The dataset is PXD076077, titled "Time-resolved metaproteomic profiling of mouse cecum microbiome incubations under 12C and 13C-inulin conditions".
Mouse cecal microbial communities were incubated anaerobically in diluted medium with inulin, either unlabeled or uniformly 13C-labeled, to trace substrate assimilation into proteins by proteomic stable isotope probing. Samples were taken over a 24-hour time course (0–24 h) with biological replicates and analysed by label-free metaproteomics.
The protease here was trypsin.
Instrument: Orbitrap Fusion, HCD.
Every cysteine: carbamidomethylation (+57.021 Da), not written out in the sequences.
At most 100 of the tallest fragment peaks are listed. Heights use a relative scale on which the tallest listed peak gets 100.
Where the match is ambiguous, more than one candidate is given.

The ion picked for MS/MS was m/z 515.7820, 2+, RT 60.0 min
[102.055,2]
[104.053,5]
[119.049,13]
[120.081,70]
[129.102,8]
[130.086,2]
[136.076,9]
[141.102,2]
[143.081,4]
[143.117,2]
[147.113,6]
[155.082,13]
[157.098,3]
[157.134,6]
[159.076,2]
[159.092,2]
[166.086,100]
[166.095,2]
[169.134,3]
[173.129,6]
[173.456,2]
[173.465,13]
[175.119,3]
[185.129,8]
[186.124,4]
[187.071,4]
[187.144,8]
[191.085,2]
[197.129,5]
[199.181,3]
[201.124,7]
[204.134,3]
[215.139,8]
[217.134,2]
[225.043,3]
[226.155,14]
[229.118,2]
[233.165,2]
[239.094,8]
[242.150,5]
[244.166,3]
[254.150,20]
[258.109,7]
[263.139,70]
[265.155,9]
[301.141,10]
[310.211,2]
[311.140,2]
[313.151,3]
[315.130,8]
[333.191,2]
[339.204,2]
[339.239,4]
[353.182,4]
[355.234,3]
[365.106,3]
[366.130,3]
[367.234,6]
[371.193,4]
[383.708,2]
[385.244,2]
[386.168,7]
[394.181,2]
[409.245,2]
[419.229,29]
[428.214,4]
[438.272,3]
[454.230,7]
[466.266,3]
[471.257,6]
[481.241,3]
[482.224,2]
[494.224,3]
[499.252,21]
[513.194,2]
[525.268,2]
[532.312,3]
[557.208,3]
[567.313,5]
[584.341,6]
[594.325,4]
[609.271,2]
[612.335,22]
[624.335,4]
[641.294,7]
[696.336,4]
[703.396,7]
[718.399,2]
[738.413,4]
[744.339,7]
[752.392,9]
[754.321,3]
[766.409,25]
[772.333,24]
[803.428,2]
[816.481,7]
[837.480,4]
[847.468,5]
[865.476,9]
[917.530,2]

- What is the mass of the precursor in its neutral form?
  1029.549 Da, the result of (m/z minus 1.00728) times 2.

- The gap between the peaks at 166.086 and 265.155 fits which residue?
  The spacing of 99.069 matches valine (V), whose residue mass is 99.068.

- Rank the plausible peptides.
  IAGEQLPGVF, confident

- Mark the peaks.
  102.055 = imm. E; 120.081 = imm. F; 129.102 = int(GV-CO); 155.082 = int(PG); 157.098 = int(GV); 157.134 = a2; 159.076 = int(GE-CO); 166.086 = y1; 185.129 = b2; 187.071 = int(GE); 242.150 = b3; 254.150 = int(PGV); 258.109 = int(EQ); 265.155 = y2; 315.130 = int(GEQ); 339.204 = int(QLP); 353.182 = b4-H2O; 367.234 = int(LPGV); 371.193 = b4; 386.168 = int(AGEQ); 419.229 = y4; 428.214 = int(GEQL); 471.257 = a5; 481.241 = b5-H2O; 482.224 = b5-NH3; 499.252 = b5; 532.312 = y5; 584.341 = a6; 594.325 = b6-H2O; 612.335 = b6; 738.413 = a8; 766.409 = b8; 837.480 = a9; 847.468 = b9-H2O; 865.476 = b9

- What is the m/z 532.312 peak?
  Identity of m/z 532.312: y5 - the last 5 residues (LPGVF), charge 1+.

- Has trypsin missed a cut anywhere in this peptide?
  It has none.